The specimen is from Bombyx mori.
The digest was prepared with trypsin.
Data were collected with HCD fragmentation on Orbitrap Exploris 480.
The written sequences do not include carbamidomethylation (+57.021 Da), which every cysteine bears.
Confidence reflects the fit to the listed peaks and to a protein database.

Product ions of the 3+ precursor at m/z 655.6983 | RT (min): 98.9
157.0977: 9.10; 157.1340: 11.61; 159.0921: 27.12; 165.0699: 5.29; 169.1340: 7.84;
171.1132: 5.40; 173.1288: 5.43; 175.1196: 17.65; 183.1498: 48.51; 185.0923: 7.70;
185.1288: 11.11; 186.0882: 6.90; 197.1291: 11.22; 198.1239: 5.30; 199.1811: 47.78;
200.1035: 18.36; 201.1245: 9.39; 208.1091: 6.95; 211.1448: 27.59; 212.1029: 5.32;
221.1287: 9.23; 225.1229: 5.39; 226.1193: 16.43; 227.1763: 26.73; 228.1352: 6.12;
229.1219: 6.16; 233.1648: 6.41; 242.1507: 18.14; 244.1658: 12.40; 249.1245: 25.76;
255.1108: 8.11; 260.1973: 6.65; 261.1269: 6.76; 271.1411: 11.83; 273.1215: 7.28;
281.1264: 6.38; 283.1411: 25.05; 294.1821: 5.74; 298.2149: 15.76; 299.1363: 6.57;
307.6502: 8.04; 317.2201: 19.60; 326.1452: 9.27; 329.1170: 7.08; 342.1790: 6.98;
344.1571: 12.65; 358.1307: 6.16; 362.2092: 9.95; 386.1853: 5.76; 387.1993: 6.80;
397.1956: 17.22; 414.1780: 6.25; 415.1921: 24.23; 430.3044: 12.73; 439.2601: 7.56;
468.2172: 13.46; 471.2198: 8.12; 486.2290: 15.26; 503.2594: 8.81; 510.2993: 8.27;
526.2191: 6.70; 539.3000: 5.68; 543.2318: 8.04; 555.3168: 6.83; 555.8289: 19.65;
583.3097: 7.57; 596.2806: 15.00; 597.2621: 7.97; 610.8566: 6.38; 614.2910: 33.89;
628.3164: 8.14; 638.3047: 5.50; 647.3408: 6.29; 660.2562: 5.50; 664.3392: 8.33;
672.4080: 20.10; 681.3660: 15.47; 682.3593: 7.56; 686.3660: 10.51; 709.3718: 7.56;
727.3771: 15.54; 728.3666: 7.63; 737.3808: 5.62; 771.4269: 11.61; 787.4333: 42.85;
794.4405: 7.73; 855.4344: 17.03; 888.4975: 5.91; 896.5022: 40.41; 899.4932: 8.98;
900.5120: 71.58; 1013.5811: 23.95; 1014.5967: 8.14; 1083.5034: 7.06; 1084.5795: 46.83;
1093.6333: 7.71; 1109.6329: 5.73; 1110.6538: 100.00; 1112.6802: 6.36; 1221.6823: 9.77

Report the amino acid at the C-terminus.
K (lysine).

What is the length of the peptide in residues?
The peptide has 20 residues.

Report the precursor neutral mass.
Evaluating 3 × (m/z − 1.00728) gives 1964.073 Da.

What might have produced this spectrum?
{"AGGSAAAQLQPLLDNQIGLK": 0.99}

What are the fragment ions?
260.1973 y2 | 317.2201 y3 | 430.3044 y4 | 672.4080 y6 | 787.4333 y7 | 900.5120 y8 | 1110.6538 y10 | 555.8289 y10(2+) | 186.0882 b3 | 273.1215 b4 | 344.1571 b5 | 415.1921 b6 | 486.2290 b7 | 614.2910 b8 | 727.3771 b9 | 855.4344 b10 | 1093.6333 y10-NH3 | 1221.6823 y11-NH3 | 610.8566 y11-H2O(2+) | 255.1108 b4-H2O | 326.1452 b5-H2O | 468.2172 b7-H2O | 596.2806 b8-H2O | 597.2621 b8-NH3 | 709.3718 b9-H2O | 387.1993 a6 | 271.1411 internal-AAQ | 342.1790 internal-AAAQ | 471.2198 internal-LDNQ